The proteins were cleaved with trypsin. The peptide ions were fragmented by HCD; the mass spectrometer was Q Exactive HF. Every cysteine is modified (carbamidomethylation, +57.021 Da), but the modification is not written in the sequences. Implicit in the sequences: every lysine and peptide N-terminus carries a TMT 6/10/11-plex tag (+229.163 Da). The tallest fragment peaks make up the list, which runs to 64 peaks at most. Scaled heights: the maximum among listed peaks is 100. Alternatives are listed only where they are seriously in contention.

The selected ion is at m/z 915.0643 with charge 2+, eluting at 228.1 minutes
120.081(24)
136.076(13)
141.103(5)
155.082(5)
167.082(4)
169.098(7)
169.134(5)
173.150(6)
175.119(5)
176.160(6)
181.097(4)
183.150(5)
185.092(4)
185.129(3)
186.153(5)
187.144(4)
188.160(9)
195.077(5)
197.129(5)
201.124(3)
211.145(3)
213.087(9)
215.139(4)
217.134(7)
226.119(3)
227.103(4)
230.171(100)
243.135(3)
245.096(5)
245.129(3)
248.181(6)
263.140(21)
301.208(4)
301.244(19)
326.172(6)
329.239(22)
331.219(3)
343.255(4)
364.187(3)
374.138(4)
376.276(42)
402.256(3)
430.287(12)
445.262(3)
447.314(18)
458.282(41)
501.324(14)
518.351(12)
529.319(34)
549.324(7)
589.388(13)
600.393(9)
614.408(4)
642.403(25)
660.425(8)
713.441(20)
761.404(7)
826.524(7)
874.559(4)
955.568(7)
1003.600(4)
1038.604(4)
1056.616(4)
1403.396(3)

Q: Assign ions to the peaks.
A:
y1 +K	376.276
y2 +A	447.314
y3 +A	518.351
y4 +A	589.388
y5 +A	660.425
y7 +TL	874.559
y8 +E	1003.600
b1 +V	329.239
b2 +E	458.282
b3 +A	529.319
b4 +L	642.403
b5 +A	713.441
b6 +L	826.524
b7 +E	955.568
b8 +T	1056.616
b8-H2O	1038.604
a1	301.244
a2	430.287
a3	501.324
a4	614.408
internal AL	185.129
internal TL-CO	187.144
internal TL-H2O	197.129
internal TL	215.139
internal LE	243.135
whole tag	230.171

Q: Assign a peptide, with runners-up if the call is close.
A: VEALALETLAAAAK
Chance of being right: 0.99

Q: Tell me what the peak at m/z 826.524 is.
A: At m/z 826.524 the ion is b6, which denotes the first 6 residues (VEALAL), charge 1+.

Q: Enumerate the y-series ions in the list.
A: y1, y2, y3, y4, y5, y7 and y8.

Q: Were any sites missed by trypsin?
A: Zero missed sites.